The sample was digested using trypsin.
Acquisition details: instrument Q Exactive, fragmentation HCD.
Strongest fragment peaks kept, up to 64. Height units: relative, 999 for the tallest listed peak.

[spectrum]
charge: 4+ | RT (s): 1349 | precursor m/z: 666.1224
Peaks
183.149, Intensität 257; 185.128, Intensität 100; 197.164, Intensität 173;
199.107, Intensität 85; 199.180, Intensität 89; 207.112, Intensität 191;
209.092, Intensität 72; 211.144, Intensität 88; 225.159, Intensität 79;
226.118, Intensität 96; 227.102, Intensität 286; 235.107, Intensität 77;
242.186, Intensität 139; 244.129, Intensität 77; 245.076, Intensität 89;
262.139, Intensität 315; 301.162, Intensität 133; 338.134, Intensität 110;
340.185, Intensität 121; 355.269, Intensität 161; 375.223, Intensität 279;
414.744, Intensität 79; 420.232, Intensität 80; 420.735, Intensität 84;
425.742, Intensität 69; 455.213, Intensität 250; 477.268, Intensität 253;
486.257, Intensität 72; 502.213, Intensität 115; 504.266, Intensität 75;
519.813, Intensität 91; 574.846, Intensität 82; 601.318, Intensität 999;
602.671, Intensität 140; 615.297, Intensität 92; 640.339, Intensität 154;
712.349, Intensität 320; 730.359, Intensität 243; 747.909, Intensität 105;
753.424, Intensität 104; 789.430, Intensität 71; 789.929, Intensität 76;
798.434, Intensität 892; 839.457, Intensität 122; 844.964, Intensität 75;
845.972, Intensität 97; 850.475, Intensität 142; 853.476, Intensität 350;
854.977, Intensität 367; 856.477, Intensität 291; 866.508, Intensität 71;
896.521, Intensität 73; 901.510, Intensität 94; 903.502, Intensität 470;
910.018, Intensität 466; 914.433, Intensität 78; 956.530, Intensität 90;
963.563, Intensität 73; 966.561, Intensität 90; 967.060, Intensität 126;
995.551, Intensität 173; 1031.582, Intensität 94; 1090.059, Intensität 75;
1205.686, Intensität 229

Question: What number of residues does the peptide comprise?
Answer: Peptide length = 23 residues.

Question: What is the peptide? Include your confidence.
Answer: KILKDEEPITVRPADLIEPELDK, probability 99%

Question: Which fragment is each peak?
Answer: y5 (601.318); y14^2 (798.434); y16^2 (903.502); b16^2 (910.018); y15^2 (854.977); b15^2 (853.476); y6-18 (712.349); y2 (262.139); b7 (856.477); internal EP (227.102); y3 (375.223); internal PI-28 (183.149); b8^2 (477.268); internal PELD (455.213); y6 (730.359); b3 (355.269); y16^3 (602.671); b2 (242.186); y5^2 (301.162); b17^2 M+1 (967.060); internal EPI (340.185); internal KDEE (502.213); y13^2 (747.909); y15-18^2 (845.972); b16-17^2 (901.510); y8 (956.530); b17^2 (966.561); internal DE (245.076); internal PI (211.144); internal EP-28 (199.107); b7-17^2 M+1 (420.735); b7-17^2 (420.232); b2-17 (225.159); y2-18 (244.129); y14-18^2 M+1 (789.929); y19^2 (1090.059); y4 (504.266); b15-17^2 (844.964); internal EP-18 (209.092); y4-18 (486.257); y14-18^2 (789.430)

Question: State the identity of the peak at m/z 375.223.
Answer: The signal at m/z 375.223 is annotated y3: the last 3 residues (LDK), charge 1+.